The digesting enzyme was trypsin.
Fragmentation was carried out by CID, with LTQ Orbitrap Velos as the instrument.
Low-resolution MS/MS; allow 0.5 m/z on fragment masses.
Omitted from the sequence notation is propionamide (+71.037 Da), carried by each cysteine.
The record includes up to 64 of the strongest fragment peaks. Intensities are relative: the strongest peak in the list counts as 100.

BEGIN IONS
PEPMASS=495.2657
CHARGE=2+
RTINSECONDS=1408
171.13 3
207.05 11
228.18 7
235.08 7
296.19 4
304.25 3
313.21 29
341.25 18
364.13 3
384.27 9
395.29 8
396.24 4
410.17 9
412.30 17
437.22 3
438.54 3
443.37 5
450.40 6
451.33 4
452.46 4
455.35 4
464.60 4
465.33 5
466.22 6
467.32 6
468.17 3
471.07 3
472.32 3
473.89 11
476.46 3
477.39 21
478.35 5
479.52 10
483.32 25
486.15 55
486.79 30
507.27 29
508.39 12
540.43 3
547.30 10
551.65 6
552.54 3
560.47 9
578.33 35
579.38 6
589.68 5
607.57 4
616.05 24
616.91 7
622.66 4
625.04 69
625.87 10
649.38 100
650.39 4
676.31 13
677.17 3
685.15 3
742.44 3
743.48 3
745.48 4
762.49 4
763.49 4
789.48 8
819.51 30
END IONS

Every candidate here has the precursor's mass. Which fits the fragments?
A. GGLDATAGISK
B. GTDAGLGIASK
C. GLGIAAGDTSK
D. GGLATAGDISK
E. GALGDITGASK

Candidate C, GLGIAAGDTSK. The b and y ions that match come to 3 for A, 1 for B, 13 for C, 4 for D and 1 for E.

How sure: 0.99
Fragment ions: 649.38 (y7+), 486.15 (parent-H2O++), 578.33 (y6+), 819.51 (y9+), 313.21 (a4+), 507.27 (y5+), 483.32 (b6+), 341.25 (b4+), 412.30 (b5+), 508.39 (y5+ M+1), 384.27 (a5+), 410.17 (y9++), 228.18 (b3+), 450.40 (y4+), 579.38 (y6+ M+1), 465.33 (b6-H2O+), 455.35 (a6+), 650.39 (y7+ M+1), 745.48 (y8-NH3+), 762.49 (y8+), 171.13 (b2+), 540.43 (b7+)